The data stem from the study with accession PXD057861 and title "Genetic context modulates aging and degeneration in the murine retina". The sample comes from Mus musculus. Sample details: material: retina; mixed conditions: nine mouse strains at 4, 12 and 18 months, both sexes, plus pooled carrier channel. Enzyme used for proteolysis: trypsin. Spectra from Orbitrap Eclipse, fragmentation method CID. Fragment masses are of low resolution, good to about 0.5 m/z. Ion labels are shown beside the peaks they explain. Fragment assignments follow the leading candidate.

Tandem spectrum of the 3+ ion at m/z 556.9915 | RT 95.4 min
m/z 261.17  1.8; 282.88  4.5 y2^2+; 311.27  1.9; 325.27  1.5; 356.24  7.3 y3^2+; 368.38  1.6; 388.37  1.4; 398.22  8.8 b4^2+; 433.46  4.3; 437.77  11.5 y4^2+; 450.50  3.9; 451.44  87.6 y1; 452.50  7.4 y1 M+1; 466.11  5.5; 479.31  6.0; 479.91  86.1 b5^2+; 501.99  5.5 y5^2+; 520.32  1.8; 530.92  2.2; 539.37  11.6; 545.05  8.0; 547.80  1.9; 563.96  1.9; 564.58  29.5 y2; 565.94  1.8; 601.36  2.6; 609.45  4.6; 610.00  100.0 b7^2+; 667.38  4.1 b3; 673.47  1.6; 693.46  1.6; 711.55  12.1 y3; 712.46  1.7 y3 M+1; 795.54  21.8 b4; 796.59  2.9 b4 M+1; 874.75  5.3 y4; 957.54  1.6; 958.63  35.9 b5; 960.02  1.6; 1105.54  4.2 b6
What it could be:
#1 [TMTpro]-QSFQYFLK[TMTpro] (confident)
Chemical formula: C68[13C]14H123N13[15N]4O19
Share of listed intensity explained: 86%
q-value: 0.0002
Taxon: Mus musculus